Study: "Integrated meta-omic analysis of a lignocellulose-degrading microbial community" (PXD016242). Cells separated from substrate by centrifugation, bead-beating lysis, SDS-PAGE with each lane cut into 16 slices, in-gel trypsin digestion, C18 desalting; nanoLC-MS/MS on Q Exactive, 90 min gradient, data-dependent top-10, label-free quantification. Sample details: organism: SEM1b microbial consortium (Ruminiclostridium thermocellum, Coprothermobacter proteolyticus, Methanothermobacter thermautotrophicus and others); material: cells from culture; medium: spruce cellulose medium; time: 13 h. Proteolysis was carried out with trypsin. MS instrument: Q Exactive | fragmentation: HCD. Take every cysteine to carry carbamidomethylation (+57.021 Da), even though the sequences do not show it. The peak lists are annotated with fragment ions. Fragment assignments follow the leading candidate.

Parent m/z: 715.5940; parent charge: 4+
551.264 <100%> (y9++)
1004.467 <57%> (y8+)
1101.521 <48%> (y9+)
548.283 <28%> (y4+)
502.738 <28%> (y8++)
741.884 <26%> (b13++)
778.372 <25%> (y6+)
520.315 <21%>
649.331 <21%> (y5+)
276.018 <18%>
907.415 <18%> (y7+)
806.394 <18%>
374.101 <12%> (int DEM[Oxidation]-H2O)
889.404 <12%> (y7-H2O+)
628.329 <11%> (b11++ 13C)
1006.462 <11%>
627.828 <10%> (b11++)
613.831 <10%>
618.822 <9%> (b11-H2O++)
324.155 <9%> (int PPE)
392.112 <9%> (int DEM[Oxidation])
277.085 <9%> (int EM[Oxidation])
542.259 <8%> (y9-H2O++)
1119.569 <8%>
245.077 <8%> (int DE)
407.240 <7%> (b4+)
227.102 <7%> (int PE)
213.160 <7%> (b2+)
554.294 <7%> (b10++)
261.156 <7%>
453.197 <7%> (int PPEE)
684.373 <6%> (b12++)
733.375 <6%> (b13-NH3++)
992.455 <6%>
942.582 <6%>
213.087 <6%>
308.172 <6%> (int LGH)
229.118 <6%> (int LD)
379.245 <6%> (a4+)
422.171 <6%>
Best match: VLGHLKDENTFLDEM[Oxidation]PPEETPFER
Assignment confidence: 0.99
Monoisotopic mass: 2858.3433 Da; Matched intensity: 82%; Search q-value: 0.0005; Source protein: Rubrerythrin diiron-binding domain-containing protein (COPRO5265_1139, B5Y9K0); Protein positions: 57-80; Organism: Coprothermobacter proteolyticus; Precursor neutral mass: 2858.347 Da; Order not shown by the fragments: V1-L2, G3-H4, L5-T10, E14-M15, P21-R24